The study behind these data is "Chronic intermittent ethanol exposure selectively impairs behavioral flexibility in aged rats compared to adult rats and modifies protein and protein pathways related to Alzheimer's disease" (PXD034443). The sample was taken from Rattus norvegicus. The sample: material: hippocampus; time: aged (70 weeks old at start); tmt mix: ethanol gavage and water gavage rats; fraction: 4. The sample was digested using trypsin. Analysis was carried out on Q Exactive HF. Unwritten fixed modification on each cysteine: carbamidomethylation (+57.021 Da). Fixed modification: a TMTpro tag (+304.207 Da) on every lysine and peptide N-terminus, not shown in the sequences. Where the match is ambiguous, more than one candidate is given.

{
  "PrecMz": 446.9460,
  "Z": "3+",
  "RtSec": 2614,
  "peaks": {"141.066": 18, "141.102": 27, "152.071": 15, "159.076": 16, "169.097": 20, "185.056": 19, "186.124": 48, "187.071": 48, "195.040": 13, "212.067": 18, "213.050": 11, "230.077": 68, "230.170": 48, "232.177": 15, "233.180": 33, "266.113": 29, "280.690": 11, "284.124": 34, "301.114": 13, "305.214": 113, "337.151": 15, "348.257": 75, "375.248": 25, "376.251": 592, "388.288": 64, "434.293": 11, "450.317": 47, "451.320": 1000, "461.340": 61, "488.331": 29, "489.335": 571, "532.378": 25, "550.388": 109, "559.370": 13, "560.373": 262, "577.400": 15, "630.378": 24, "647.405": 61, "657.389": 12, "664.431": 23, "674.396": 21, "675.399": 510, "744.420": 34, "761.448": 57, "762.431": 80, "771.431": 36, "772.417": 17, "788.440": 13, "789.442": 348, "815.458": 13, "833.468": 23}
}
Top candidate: AIADNVK, probability 99%
Chemical formula: C47[13C]14H105N11[15N]4O17 | Theoretical neutral mass: 1337.8164 Da | Error: -0.2 ppm | Cleavages seen: 6 of 6 | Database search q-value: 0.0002 | Neutral mass: 1337.816 Da | Stretches of unproven order: none
Annotated peaks:
451.320	y1
376.251	b1
489.335	b2
675.399	b4
789.442	b5
560.373	b3
305.214	tag ion
550.388	y2
762.431	y4-NH3
348.257	a1
230.077	int(DN)
461.340	a2
647.405	y3-NH3
761.448	y4-H2O
187.071	int(AD)
771.431	b5-H2O
532.378	a3
664.431	y3
833.468	y5-NH3
772.417	b5-NH3
159.076	int(AD-CO)
301.114	int(ADN)
657.389	b4-H2O
434.293	y1-NH3